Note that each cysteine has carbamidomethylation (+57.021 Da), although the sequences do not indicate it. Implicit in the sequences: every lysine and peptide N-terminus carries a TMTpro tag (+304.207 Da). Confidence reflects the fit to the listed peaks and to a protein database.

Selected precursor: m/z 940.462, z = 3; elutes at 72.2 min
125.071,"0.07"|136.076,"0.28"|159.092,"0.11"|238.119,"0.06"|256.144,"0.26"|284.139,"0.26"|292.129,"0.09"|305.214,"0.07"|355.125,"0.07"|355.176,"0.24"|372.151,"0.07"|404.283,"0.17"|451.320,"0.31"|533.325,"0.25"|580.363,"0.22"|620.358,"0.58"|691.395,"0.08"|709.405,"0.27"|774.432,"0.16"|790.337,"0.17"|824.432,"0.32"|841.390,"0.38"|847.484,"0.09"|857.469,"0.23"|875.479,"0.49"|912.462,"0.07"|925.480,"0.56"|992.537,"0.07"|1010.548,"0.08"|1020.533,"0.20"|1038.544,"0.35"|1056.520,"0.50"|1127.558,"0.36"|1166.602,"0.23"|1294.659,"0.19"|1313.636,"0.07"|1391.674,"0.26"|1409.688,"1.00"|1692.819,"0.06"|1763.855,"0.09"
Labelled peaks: 451.320 y1 +K, 580.363 y2 +E, 709.405 y3 +E, 824.432 y4 +D, 925.480 y5 +T, 1056.520 y6 +M, 1127.558 y7 +A, 1313.636 y8 +W, 404.283 b1 +V, 533.325 b2 +E, 620.358 b3 +S, 774.432 b5 +PG, 875.479 b6 +T, 1038.544 b7 +Y, 1166.602 b8 +Q, 1294.659 b9 +Q, 1409.688 b10 +D, 1692.819 b12 +PW, 1763.855 b13 +A, 691.395 y3-H2O, 857.469 b6-H2O, 1020.533 b7-H2O, 1391.674 b10-H2O, 847.484 a6, 1010.548 a7, 256.144 internal-PW-CO, 284.139 internal-PW, 292.129 internal-YQ, 355.176 internal-PWA, 372.151 internal-QQD, 136.076 immonium Y, 159.092 immonium W, 305.214 tag ion
Possible peptides:
#1 VESPGTYQQDPWAMTDEEK, 99%
Modifications: only the fixed ones; Chemical formula: C111[13C]14H189N25[15N]4O42S; Monoisotopic mass: 2818.3617 Da; Matched intensity: 90%; Bonds covered: 17 of 18; Protein: AH receptor-interacting protein (Aip, Q5FWY5); Order taken from the database: P4-G5

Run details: Sample source (organism): Rattus norvegicus. Conditions of this sample: material: hippocampus; time: aged (70 weeks old at start); tmt mix: ethanol gavage and water gavage rats; fraction: 14. The enzyme used for digestion was trypsin. Which instrument? Q Exactive HF.